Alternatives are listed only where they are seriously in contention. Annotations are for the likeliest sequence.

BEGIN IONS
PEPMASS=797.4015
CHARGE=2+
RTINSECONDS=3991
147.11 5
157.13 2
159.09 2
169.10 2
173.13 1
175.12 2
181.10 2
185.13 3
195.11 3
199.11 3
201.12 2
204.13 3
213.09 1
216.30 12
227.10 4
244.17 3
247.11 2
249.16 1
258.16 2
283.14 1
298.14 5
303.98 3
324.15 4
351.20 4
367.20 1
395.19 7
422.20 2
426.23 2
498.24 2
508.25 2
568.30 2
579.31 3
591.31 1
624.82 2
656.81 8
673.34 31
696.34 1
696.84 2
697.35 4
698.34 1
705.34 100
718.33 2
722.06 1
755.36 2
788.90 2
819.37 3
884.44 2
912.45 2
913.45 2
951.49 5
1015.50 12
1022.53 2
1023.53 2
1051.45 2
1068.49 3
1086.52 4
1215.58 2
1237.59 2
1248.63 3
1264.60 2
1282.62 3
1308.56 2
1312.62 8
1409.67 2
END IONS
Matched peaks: 147.11 (y1 +K), 204.13 (y2 +G), 351.20 (y3 +F), 498.24 (y4 +M(+15.99)), 718.33 (y6 +GY), 819.37 (y7 +T), 1015.50 (y9 +PV), 508.25 (y9 2+), 1086.52 (y10 +A), 1215.58 (y11 +E), 1312.62 (y12 +P), 656.81 (y12 2+), 1409.67 (y13 +P), 705.34 (y13 2+), 185.13 (b2 +IA), 579.31 (b6), 951.49 (y9-CH4SO), 1022.53 (y10-CH4SO), 1248.63 (y12-CH4SO), 624.82 (y12-CH4SO 2+), 673.34 (y13-CH4SO 2+), 696.34 (y13-H2O 2+), 696.84 (y13-NH3 2+), 157.13 (a2), 788.90 (precursor-NH3 2+), 169.10 (int AP), 173.13 (int VT-CO), 195.11 (int PP), 199.11 (int PE-CO), 201.12 (int VT), 227.10 (int PE), 298.14 (int PEA), 324.15 (int PPE), 591.31 (int PPEAPV), 1023.53 (y10-CH4SO iso1)
Match: IAPPEAPVTGYM(+15.99)FGK - 0.99
Monoisotopic mass: 1592.7909 Da | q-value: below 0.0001

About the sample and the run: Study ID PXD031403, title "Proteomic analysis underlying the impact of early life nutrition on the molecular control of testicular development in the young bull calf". In terms of species, the sample is from Bos taurus. Recorded for this sample: material: testes parenchyma. Peptides were produced with trypsin as the protease. Run on Q Exactive, fragmented with HCD.